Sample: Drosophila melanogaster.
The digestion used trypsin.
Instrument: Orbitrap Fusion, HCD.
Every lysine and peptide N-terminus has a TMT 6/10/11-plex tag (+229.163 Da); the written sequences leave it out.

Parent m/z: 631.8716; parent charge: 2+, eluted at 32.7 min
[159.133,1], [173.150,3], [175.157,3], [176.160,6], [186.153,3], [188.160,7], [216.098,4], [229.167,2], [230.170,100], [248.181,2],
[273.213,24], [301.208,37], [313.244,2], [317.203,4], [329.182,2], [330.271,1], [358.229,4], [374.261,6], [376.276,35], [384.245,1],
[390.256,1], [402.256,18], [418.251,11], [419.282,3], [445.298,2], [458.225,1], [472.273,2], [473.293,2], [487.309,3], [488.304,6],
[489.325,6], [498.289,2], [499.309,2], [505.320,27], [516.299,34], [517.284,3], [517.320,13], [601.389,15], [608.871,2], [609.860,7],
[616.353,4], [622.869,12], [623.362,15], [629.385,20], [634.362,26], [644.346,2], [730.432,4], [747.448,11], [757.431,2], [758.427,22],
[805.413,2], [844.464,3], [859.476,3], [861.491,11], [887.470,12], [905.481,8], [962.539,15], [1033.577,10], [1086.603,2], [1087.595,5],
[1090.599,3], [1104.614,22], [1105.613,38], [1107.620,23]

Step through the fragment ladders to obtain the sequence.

With m/z 631.8716 and charge 2+, the precursor has a neutral mass of 1261.729 Da.

y series, read from the C-terminus, beginning at water plus a proton (19.018):
y1 376.276: +357.258 = K(+229.16)
y2 505.320: +129.044 = E
y3 634.362: +129.042 = E
y4 747.448: +113.086 = L/I
y5 861.491: +114.043 = N
y6 962.539: +101.048 = T
Step from the final y ion to the whole peptide (MH+): 300.20 = A with the terminal +229.16

Reading from the N-terminal end, the b series starts at a proton (1.007):
b1 301.208: +300.201 = A with the terminal +229.16
b2 402.256: +101.048 = T
b3 516.299: +114.043 = N
b4 629.385: +113.086 = L/I
b5 758.427: +129.042 = E
b6 887.470: +129.043 = E
Remaining mass between the last b ion and MH+ - H2O: 357.26 = K(+229.16)

Result: ATNIEEK, 1261.728 Da (calculated). The masses do not tell L from I, so that choice is not read from the ladders.

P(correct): 99%
What each peak is: 216.10 [TN internal] | 230.17 [cleaved tag] | 273.21 [a1] | 301.21 [b1] | 329.18 [TNI internal] | 374.26 [a2] | 376.28 [y1] | 384.25 [b2-18] | 402.26 [b2] | 458.23 [TNIE internal] | 487.31 [y2-18] | 488.30 [a3] | 498.29 [b3-18] | 505.32 [y2] | 516.30 [b3] | 601.39 [a4] | 616.35 [y3-18] | 622.87 [prec-18(2+)] | 623.36 [prec-17(2+)] | 629.39 [b4] | 634.36 [y3] | 730.43 [a5] | 747.45 [y4] | 758.43 [b5] | 844.46 [y5-17] | 859.48 [a6] | 861.49 [y5] | 887.47 [b6] | 962.54 [y6]